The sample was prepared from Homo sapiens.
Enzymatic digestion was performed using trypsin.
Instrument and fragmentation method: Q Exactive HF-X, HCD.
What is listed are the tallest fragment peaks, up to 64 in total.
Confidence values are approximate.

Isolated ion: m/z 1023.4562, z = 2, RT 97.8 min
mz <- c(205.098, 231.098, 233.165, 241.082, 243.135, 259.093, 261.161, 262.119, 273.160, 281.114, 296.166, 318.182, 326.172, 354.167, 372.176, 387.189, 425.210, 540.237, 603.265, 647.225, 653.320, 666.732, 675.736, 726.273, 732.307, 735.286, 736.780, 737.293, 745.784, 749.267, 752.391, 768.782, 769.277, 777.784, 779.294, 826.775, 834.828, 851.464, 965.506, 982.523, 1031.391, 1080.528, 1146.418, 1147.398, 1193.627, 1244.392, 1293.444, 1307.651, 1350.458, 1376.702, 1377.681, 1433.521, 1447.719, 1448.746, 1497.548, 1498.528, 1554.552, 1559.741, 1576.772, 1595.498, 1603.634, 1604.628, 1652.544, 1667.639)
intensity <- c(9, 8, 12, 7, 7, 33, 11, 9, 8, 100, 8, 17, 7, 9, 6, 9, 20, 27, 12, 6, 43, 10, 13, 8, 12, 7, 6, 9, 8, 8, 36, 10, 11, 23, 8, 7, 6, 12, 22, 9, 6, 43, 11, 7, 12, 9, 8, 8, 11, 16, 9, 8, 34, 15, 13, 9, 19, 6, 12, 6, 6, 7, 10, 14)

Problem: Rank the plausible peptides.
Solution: EEIEAS(ph)NIDNVVLDEDR(+6)
Posterior probability: 0.99
Other possibilities: none

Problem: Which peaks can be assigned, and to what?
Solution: 231.098 = a2; 241.082 = b2-H2O; 243.135 = internal-EI; 259.093 = b2; 296.166 = y2; 354.167 = b3-H2O; 372.176 = b3; 425.210 = y3; 540.237 = y4; 653.320 = y5; 752.391 = y6; 851.464 = y7; 965.506 = y8; 1080.528 = y9; 1193.627 = y10; 1307.651 = y11; 1447.719 = y13-H3PO4; 1576.772 = y14-H3PO4

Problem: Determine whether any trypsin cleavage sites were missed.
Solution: No, none.